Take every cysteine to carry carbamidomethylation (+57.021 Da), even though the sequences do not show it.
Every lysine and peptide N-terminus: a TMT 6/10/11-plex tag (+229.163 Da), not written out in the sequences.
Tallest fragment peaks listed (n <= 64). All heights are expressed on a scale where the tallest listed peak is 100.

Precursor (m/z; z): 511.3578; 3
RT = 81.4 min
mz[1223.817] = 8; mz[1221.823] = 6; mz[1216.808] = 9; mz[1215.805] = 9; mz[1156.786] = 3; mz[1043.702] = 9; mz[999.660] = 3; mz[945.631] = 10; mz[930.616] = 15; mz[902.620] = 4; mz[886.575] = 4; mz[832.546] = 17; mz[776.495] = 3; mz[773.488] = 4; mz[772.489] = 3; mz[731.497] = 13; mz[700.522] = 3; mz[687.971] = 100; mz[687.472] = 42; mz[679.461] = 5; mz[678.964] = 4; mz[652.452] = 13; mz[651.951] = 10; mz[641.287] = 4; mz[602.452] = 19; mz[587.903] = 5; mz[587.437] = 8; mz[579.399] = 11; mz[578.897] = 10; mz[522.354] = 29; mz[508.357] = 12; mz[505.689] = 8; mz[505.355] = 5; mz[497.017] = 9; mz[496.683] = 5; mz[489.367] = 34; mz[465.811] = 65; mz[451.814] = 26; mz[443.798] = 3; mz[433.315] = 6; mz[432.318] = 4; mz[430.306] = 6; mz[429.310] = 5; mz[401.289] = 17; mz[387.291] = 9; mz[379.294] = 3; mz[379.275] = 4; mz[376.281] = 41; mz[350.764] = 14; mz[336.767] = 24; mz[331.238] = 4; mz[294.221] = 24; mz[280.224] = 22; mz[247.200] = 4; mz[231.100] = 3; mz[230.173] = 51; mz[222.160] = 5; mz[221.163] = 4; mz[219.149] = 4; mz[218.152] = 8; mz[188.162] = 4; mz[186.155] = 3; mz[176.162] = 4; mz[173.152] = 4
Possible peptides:
1) KITEIIK, very high
Modifications: only the fixed ones | Molecular formula: C63[13C]12H133N12[15N]3O17 | Theoretical neutral mass: 1531.0318 Da | Explained intensity: 50% | Cleavages seen: 6 of 6 | Protein match: NAD-dependent epimerase/dehydratase (Dhaf_4463, B8FVR4) | Position in protein: 274-280 | Protein's organism: Desulfitobacterium hafniense | Observed mass: 1531.052 Da
Explained peaks: 465.811 -> b4++, 230.173 -> intact tag, 376.281 -> y1, 489.367 -> y2, 522.354 -> b5++, 294.221 -> b1++, 602.452 -> y3, 832.546 -> y5, 401.289 -> b3++, 930.616 -> b4, 350.764 -> b2++, 731.497 -> y4, 579.399 -> b6++ M+1, 578.897 -> b6++, 945.631 -> y6, 1043.702 -> b5, 587.437 -> b1, 505.689 -> precursor-H2O+++ M+1, 505.355 -> precursor-H2O+++, 902.620 -> a4, 1156.786 -> b6, 231.100 -> TE internal, 700.522 -> b2

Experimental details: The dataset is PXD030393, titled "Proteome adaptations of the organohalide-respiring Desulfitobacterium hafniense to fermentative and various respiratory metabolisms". Biological source: Desulfitobacterium hafniense DCB-2. Recorded for this sample: strain: DCB-2; material: cells; extract: OFF-Gel peptide fraction; fraction: 11. Protein digestion was performed with trypsin. Measured on Orbitrap Fusion Lumos (HCD).